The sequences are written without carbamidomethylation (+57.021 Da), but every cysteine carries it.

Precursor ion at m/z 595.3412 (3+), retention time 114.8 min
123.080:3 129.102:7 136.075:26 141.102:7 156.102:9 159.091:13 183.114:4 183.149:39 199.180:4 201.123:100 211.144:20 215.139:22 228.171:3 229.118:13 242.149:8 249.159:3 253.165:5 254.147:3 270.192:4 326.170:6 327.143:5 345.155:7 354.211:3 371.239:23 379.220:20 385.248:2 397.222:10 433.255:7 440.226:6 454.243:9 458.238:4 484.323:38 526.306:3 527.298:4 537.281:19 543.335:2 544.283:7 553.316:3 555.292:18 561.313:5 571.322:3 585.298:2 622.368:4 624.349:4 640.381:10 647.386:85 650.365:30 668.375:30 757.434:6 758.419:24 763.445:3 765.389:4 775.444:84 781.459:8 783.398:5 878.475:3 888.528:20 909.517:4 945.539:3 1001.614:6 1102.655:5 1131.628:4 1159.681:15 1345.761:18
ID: DIPIWGTLIQYIRPV, probability 0.99
Modified residues: none
Elemental formula: C86H134N20O21
Share of listed intensity explained: 78%
Protein's organism: Homo sapiens
Fragment annotation:
136.075 → Y immonium
159.091 → W immonium
183.149 → int(IP-CO)
201.123 → a2
211.144 → int(IP)
215.139 → y2
229.118 → b2
242.149 → int(IQ)
270.192 → int(IR)
326.170 → b3
327.143 → int(WGT-H2O)
345.155 → int(WGT)
354.211 → y3-NH3
371.239 → y3
397.222 → int(PIW)
433.255 → int(YIR)
454.243 → int(PIWG)
458.238 → int(IWGT)
484.323 → y4
555.292 → int(PIWGT)
561.313 → int(QYIR)
647.386 → y5
668.375 → int(PIWGTL)
758.419 → y6-NH3
765.389 → b7-H2O
775.444 → y6
783.398 → b7
878.475 → b8-H2O
888.528 → y7
1001.614 → y8
1102.655 → y9
1159.681 → y10
1345.761 → y11

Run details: Organism(s): Homo sapiens. Sample conditions: material: lung tissue; clinical group: lung adenocarcinoma tumor; method: nanoLC-MS/MS, Q Exactive Plus, data-dependent, label-free. Ions fragmented via HCD.